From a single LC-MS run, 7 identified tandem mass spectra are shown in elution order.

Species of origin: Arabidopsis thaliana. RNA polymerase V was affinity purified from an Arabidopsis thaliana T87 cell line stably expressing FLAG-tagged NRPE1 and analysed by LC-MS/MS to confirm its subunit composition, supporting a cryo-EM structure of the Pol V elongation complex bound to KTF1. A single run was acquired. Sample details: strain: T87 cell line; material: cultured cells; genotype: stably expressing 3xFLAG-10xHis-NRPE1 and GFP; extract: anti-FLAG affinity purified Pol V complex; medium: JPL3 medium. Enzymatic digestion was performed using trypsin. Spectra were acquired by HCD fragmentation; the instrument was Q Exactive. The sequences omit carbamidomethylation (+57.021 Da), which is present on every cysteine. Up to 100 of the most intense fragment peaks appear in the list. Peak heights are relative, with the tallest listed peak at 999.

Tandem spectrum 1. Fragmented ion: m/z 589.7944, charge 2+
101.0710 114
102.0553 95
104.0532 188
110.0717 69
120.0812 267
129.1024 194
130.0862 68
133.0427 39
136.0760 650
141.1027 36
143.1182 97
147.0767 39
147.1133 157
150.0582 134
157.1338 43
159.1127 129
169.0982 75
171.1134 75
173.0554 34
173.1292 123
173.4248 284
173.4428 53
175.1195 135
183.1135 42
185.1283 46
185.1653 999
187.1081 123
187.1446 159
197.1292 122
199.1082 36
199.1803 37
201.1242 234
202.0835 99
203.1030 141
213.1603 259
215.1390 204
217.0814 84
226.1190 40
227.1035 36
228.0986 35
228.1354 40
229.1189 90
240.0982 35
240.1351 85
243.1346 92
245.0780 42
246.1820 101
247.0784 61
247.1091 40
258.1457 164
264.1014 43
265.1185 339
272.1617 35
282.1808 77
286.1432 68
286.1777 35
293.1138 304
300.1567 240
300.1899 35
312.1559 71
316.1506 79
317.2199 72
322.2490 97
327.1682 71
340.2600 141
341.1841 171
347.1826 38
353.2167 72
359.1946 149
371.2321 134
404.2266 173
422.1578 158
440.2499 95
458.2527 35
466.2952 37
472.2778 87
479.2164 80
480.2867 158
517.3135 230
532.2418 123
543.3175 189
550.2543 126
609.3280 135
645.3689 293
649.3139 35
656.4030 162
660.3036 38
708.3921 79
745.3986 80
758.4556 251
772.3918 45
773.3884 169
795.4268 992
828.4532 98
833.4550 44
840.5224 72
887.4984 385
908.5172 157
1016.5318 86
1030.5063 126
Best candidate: KETLALGDSNM, probable
PTMs: none | Elemental formula: C48H83N13O19S | Calculated mass: 1177.5649 Da | Error: +7.9 ppm | Intensity explained: 12% | Bonds covered: 8 of 10 | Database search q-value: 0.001
Fragment annotation: [(150.0582, "y1"), (264.1014, "y2"), (258.1457, "b2"), (359.1946, "b3"), (472.2778, "b4"), (543.3175, "b5"), (272.1617, "b5²⁺"), (656.4030, "b6"), (828.4532, "b8"), (247.0784, "y2-NH3"), (240.1351, "b2-H2O"), (341.1841, "b3-H2O"), (102.0553, "imm. E"), (104.0532, "imm. M")]

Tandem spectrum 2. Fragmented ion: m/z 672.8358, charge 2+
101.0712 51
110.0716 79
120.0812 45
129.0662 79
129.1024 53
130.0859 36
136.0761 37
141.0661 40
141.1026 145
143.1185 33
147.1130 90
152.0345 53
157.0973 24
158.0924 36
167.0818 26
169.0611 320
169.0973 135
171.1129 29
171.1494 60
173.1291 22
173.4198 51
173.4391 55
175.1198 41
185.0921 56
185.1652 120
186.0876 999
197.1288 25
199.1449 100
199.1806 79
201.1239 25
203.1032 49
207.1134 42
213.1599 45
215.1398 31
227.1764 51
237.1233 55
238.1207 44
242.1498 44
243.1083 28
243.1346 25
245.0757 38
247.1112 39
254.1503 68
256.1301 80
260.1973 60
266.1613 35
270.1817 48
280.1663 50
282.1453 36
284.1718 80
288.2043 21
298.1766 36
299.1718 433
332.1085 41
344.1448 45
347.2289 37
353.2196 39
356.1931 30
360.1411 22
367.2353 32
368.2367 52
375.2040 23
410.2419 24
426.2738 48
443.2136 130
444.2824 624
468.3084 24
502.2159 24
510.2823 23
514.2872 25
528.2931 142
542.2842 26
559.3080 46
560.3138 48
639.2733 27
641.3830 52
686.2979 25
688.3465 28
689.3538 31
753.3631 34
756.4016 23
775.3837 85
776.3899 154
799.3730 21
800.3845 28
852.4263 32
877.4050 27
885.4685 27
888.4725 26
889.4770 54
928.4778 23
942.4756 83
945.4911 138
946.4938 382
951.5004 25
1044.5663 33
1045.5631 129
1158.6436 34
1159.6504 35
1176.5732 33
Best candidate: PASFGEDLPFHK, probable
PTMs: none | Elemental formula: C63H89N15O18 | Calculated mass: 1343.6510 Da | Error: +4.5 ppm | Intensity explained: 16% | Bonds covered: 8 of 11 | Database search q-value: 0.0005
Fragment annotation: [(147.1130, "y1"), (284.1718, "y2"), (528.2931, "y4"), (641.3830, "y5"), (756.4016, "y6"), (942.4756, "y8"), (1176.5732, "y10"), (169.0973, "b2"), (256.1301, "b3"), (129.1024, "y1-H2O"), (130.0859, "y1-NH3"), (266.1613, "y2-H2O"), (510.2823, "y4-H2O"), (238.1207, "b3-H2O"), (799.3730, "b8-H2O"), (141.1026, "a2"), (110.0716, "imm. H"), (120.0812, "imm. F")]

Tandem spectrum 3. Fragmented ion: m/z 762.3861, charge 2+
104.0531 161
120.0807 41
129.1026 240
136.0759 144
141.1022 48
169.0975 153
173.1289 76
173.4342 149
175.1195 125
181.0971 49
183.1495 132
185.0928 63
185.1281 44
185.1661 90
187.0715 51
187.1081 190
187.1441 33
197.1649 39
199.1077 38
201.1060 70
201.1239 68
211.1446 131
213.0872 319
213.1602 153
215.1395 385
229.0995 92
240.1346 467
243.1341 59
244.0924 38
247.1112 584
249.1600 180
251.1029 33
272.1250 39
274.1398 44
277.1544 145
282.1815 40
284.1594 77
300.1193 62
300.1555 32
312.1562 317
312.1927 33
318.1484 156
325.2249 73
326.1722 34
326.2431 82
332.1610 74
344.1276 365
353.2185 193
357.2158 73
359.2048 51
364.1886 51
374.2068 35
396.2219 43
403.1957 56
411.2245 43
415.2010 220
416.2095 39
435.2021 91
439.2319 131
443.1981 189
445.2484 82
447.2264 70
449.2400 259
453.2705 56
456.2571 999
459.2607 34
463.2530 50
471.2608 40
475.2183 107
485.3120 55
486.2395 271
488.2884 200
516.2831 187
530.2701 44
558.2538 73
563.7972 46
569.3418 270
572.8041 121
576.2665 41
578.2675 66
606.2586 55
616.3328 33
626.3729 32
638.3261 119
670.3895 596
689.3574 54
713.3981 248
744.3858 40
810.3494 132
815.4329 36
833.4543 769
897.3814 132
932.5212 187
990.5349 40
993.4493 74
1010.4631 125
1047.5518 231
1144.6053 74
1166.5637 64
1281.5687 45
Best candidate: KLDGVLSPYDMER selected as M+1, probable
PTMs: none | Elemental formula: C66H107N17O22S | Calculated mass: 1521.7497 Da | Intensity explained: 9% | Bonds covered: 7 of 12 | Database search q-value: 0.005
Fragment annotation: [(175.1195, "y1"), (435.2021, "y3"), (810.3494, "y6"), (897.3814, "y7"), (1010.4631, "y8"), (1166.5637, "y10"), (1281.5687, "y11"), (357.2158, "b3"), (993.4493, "y8-NH3"), (396.2219, "b4-H2O"), (104.0531, "imm. M"), (136.0759, "imm. Y")]

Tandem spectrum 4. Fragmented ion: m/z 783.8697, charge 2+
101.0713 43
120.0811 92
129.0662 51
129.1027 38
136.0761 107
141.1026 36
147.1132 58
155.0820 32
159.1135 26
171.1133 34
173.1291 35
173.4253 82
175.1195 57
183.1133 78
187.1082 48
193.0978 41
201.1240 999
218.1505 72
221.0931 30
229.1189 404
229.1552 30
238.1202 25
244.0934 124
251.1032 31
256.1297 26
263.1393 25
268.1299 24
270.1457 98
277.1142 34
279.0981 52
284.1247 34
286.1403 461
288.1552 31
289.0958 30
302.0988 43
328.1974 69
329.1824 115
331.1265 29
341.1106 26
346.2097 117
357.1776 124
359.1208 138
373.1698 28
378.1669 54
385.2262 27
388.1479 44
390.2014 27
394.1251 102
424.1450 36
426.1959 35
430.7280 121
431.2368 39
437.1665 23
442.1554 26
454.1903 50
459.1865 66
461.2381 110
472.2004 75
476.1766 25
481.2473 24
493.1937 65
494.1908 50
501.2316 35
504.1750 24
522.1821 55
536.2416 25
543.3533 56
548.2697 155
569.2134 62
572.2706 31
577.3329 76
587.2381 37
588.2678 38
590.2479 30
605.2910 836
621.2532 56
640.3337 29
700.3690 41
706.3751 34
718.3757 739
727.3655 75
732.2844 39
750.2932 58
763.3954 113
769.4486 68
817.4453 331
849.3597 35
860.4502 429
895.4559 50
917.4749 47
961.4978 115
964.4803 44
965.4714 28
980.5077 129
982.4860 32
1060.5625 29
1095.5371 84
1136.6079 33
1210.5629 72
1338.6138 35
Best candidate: DLGADDYVIGSDQAK, secure
PTMs: none | Elemental formula: C66H103N17O27 | Calculated mass: 1565.7209 Da | Error: +2.5 ppm | Intensity explained: 68% | Bonds covered: 13 of 14 | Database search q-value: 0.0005 | From protein: Cinnamyl alcohol dehydrogenase 5 (CAD5, O49482) | Residues: 223-237
Fragment annotation: [(147.1132, "y1"), (218.1505, "y2"), (346.2097, "y3"), (461.2381, "y4"), (548.2697, "y5"), (605.2910, "y6"), (718.3757, "y7"), (817.4453, "y8"), (980.5077, "y9"), (1095.5371, "y10"), (1210.5629, "y11"), (1338.6138, "y13"), (229.1189, "b2"), (286.1403, "b3"), (357.1776, "b4"), (472.2004, "b5"), (587.2381, "b6"), (750.2932, "b7"), (849.3597, "b8"), (129.1027, "y1-H2O"), (328.1974, "y3-H2O"), (329.1824, "y3-NH3"), (588.2678, "y6-NH3"), (700.3690, "y7-H2O"), (268.1299, "b3-H2O"), (454.1903, "b5-H2O"), (732.2844, "b7-H2O"), (201.1240, "a2"), (129.0662, "int(GA)"), (171.1133, "int(LG)"), (244.0934, "int(DQ)"), (251.1032, "int(DY-CO)"), (263.1393, "int(YV)"), (279.0981, "int(DY)"), (302.0988, "int(ADD)"), (331.1265, "int(SDQ)"), (359.1208, "int(GADD)"), (373.1698, "int(IGSD)"), (378.1669, "int(DYV)"), (388.1479, "int(GSDQ)"), (394.1251, "int(DDY)"), (493.1937, "int(DDYV)"), (101.0713, "imm. Q"), (136.0761, "imm. Y")]

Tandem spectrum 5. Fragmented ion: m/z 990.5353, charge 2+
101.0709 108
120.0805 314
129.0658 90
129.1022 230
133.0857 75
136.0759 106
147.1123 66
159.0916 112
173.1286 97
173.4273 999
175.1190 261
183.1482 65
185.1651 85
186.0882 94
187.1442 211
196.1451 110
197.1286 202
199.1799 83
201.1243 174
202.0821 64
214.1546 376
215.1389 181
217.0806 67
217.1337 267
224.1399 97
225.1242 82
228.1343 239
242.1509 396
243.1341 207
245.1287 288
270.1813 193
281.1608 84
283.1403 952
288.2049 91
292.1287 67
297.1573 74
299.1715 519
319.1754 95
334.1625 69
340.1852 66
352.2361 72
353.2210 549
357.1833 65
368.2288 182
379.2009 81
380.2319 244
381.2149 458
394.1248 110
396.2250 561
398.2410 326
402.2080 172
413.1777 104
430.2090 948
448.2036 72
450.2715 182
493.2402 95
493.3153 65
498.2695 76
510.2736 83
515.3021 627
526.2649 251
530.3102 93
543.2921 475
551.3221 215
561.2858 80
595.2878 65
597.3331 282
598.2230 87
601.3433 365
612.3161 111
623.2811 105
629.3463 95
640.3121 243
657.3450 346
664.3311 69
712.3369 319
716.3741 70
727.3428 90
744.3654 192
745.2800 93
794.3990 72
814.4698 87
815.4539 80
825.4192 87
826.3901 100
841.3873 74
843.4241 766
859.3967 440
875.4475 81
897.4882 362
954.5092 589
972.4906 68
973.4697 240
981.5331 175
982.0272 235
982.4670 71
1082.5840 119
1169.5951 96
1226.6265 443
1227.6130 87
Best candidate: QIGVIGWGSQGPAQAQNLR, probable
PTMs: none | Elemental formula: C86H138N28O26 | Calculated mass: 1979.0337 Da | Error: +11.3 ppm | Intensity explained: 34% | Bonds covered: 12 of 18 | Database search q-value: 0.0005 | From protein: Ketol-acid reductoisomerase, chloroplastic (At3g58610, Q05758) | Residues: 121-139
Fragment annotation: [(175.1190, "y1"), (288.2049, "y2"), (530.3102, "y4"), (601.3433, "y5"), (897.4882, "y8"), (954.5092, "y9"), (1082.5840, "y10"), (1169.5951, "y11"), (1226.6265, "y12"), (242.1509, "b2"), (299.1715, "b3"), (398.2410, "b4"), (224.1399, "b2-H2O"), (225.1242, "b2-NH3"), (281.1608, "b3-H2O"), (380.2319, "b4-H2O"), (381.2149, "b4-NH3"), (493.3153, "b5-H2O"), (551.3221, "b6-NH3"), (101.0709, "a1"), (214.1546, "a2"), (981.5331, "parent-H2O²⁺"), (982.0272, "parent-NH3²⁺"), (270.1813, "int(IGV)"), (283.1403, "int(QGP)"), (297.1573, "int(PAQ)"), (159.0916, "imm. W")]

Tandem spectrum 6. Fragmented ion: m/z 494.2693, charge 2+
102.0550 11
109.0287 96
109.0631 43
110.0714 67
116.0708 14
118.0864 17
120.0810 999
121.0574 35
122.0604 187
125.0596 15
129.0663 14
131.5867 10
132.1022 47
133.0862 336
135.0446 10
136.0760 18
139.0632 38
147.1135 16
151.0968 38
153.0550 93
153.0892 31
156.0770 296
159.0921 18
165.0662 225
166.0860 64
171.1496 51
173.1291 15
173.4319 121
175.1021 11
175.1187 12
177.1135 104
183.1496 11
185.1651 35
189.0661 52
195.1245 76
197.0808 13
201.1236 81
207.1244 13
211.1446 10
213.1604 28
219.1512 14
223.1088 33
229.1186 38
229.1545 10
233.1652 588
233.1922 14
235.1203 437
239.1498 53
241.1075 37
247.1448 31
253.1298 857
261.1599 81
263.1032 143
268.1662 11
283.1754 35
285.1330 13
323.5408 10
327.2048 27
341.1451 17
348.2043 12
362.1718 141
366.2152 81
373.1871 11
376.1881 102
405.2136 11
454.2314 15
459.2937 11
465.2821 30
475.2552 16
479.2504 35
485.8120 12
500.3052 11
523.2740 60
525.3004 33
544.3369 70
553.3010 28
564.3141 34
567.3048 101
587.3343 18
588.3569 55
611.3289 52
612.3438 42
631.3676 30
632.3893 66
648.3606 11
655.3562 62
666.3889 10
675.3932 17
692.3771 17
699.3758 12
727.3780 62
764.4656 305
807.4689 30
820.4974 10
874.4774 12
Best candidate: FLDFVLPH, secure
PTMs: none | Elemental formula: C50H70N10O11 | Calculated mass: 986.5226 Da | Error: +1.5 ppm | Intensity explained: 56% | Bonds covered: 6 of 7 | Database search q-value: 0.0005
Fragment annotation: [(156.0770, "y1"), (253.1298, "y2"), (366.2152, "y3"), (465.2821, "y4"), (727.3780, "y6"), (261.1599, "b2"), (376.1881, "b3"), (235.1203, "y2-H2O"), (348.2043, "y3-H2O"), (233.1652, "a2"), (183.1496, "int(LP-CO)"), (185.1651, "int(VL-CO)"), (201.1236, "int(LD-CO)"), (211.1446, "int(LP)"), (213.1604, "int(VL)"), (219.1512, "int(FV-CO)"), (229.1186, "int(LD)"), (247.1448, "int(FV)"), (263.1032, "int(DF)"), (362.1718, "int(DFV)"), (475.2552, "int(LDFV)"), (110.0714, "imm. H"), (120.0810, "imm. F")]

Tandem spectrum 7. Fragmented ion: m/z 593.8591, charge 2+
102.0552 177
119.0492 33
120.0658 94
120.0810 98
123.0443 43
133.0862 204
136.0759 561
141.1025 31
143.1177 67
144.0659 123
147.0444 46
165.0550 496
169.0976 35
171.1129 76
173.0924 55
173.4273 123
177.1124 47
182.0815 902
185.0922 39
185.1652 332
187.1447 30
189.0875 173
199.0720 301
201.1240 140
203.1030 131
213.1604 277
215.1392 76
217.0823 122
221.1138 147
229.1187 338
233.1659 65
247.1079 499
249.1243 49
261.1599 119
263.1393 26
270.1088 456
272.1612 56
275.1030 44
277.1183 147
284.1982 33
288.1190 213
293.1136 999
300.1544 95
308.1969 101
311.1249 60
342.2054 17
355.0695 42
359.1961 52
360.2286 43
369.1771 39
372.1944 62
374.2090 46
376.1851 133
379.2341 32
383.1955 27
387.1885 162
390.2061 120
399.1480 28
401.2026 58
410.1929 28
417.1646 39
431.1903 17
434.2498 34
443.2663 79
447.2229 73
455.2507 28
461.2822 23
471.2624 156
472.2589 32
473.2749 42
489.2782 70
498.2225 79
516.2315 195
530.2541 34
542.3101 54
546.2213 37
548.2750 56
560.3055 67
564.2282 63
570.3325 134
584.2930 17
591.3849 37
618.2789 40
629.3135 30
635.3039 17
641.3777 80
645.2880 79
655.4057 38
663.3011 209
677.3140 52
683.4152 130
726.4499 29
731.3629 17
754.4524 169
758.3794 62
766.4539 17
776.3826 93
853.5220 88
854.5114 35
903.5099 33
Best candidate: LVAPPLYVLTT, probable
PTMs: none | Elemental formula: C58H95N11O15 | Calculated mass: 1185.7009 Da | Error: +2.3 ppm | Intensity explained: 17% | Bonds covered: 7 of 10 | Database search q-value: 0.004
Fragment annotation: [(120.0658, "y1"), (221.1138, "y2"), (213.1604, "b2"), (284.1982, "b3"), (591.3849, "b6"), (754.4524, "b7"), (853.5220, "b8"), (102.0552, "y1-H2O"), (203.1030, "y2-H2O"), (185.1652, "a2"), (136.0759, "imm. Y")]